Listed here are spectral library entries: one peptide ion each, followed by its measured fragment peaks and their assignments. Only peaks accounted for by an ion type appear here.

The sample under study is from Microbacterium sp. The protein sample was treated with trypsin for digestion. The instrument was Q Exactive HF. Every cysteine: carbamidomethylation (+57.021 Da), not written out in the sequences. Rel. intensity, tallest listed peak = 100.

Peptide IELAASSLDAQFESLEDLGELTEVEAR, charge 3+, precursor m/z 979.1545
201.12 20 int SL
215.14 20 a2
229.12 3 y4-NH3(2+)
243.13 49 b2
245.08 6 int ED
246.16 45 y2
256.16 3 int LAA
277.12 9 int FE
286.14 2 int DLG
296.16 3 int ELA-H2O
300.16 6 int LDA
312.15 8 int ESL-H2O
314.17 6 int ELA
315.13 3 int DAQ
330.17 9 int ESL
340.15 3 int LED-H2O
346.14 9 int FES-H2O
356.22 16 b3
358.16 11 int LED
364.15 3 int FES
375.20 33 y3
385.21 14 int ELAA
427.25 9 b4
445.19 9 int SLED
474.27 23 y4
498.30 11 b5
567.32 3 b6-H2O
603.31 28 y5
654.34 7 b7-H2O
672.36 3 b7
704.36 52 y6
767.43 3 b8-H2O
785.44 5 b8
817.44 40 y7
900.47 11 b9
946.48 28 y8
971.50 6 b10
985.49 8 y9-H2O
1003.51 100 y9
1081.54 3 b11-H2O
1099.56 12 b11
1116.59 20 y10
1228.62 3 b12-H2O
1231.62 32 y11
1246.64 3 b12
1342.65 3 y12-H2O
1360.66 25 y12
1375.66 3 b13
1444.69 3 b14-H2O
1445.66 2 b14-NH3
1473.75 6 y13
1560.77 9 y14
1689.79 3 y15
Est. probability: 0.99

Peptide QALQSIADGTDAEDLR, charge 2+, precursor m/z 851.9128
172.11 24 a2
175.12 25 y1
182.09 12 b2-H2O
200.10 21 b2
242.15 16 int LQ
288.20 74 y2
313.19 60 b3
876.40 50 y8
991.43 24 y9
1062.47 100 y10
1175.56 18 y11
1262.59 56 y12
1390.64 14 y13
Est. probability: 0.99